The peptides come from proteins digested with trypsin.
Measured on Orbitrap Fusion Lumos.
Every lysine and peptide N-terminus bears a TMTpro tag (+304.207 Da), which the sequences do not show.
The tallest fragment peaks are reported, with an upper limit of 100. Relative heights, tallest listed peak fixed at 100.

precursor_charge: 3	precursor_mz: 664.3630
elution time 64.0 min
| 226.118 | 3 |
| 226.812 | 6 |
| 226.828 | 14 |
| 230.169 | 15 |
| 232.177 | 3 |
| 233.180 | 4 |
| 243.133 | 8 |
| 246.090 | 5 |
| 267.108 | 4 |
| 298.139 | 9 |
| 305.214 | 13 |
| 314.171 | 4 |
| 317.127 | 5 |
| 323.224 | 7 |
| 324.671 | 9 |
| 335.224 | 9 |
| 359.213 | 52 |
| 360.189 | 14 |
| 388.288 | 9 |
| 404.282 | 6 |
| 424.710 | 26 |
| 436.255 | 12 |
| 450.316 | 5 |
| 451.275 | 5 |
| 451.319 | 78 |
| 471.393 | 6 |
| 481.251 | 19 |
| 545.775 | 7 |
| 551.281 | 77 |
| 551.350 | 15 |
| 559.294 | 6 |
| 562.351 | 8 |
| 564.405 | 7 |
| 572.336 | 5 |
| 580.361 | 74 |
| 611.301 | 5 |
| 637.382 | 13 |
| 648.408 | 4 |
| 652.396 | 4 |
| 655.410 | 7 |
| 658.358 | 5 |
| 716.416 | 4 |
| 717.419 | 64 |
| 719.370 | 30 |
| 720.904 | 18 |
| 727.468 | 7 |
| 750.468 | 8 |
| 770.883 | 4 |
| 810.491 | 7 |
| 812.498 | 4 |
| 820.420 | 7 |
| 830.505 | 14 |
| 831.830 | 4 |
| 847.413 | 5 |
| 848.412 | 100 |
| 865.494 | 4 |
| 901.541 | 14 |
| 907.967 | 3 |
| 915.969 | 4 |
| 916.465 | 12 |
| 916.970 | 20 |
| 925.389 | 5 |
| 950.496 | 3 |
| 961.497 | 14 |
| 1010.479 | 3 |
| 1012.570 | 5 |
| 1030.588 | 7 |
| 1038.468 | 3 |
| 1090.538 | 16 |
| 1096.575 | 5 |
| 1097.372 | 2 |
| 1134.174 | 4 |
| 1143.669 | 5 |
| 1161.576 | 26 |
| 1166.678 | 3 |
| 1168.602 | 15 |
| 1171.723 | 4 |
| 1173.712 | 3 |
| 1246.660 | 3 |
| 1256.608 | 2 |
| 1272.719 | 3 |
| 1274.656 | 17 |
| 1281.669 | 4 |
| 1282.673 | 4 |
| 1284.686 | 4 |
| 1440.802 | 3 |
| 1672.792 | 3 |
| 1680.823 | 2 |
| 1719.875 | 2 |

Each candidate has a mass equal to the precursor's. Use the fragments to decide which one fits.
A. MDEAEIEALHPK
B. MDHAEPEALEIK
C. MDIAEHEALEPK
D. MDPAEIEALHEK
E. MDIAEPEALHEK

D
Totals of matched b and y ions: 6 for A, 7 for B, 6 for C, 22 for D and 17 for E.

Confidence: 99%
Peak labels:
| m/z | ion |
|---|---|
| 243.133 | int. EI |
| 267.108 | int. HE |
| 298.139 | int. PAE |
| 305.214 | cleaved tag |
| 314.171 | int. AEI |
| 359.213 | y3++ |
| 436.255 | b1 |
| 451.275 | y5++ |
| 451.319 | y1 |
| 551.281 | b2 |
| 562.351 | y2-H2O |
| 572.336 | y7++ |
| 580.361 | y2 |
| 611.301 | int. PAEIEA |
| 658.358 | precursor-H2O+++ |
| 717.419 | y3 |
| 719.370 | b4 |
| 720.904 | y10++ |
| 770.883 | b11++ |
| 812.498 | y4-H2O |
| 820.420 | a5 |
| 830.505 | y4 |
| 848.412 | b5 |
| 901.541 | y5 |
| 961.497 | b6 |
| 1012.570 | y6-H2O |
| 1030.588 | y6 |
| 1090.538 | b7 |
| 1143.669 | y7 |
| 1161.576 | b8 |
| 1246.660 | a9 |
| 1272.719 | y8 |
| 1274.656 | b9 |
| 1440.802 | y10 |